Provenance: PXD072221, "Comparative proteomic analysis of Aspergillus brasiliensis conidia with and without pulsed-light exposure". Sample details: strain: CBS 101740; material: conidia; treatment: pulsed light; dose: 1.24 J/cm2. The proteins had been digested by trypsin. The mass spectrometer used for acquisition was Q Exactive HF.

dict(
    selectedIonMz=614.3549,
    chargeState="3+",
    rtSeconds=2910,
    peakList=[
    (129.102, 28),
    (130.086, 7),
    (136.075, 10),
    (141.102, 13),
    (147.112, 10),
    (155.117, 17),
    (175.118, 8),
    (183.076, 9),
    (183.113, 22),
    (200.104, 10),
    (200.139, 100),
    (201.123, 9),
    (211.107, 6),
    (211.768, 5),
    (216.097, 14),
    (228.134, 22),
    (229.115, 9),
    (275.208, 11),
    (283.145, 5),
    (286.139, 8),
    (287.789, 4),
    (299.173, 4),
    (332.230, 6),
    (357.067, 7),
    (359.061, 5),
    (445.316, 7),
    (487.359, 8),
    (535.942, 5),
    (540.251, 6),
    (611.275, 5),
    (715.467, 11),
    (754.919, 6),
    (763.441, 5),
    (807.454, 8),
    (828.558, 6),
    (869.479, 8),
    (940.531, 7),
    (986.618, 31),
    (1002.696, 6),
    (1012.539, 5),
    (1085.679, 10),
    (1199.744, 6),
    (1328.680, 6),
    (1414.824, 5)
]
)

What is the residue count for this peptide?
17 residues in total.

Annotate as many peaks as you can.
129.10  y1-H2O
130.09  y1-NH3
147.11  y1
200.10  AQ internal
200.14  a2
211.11  b2-NH3
216.10  NT internal
228.13  b2
275.21  y2
299.17  b3
487.36  y4
715.47  y6
763.44  y14-NH3^2
807.45  y15^2
828.56  y7
986.62  y9
1085.68  y10
1199.74  y11
1414.82  y13

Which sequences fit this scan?
NIAQNTNVGTIEVVLKK
Chance of being right: 99%
Apparently also in the isolation window: IDGVESTEAANFYLGKK/3 at m/z 614.65, with b3 286.14, y3 332.23, y4 445.32, y12 1328.68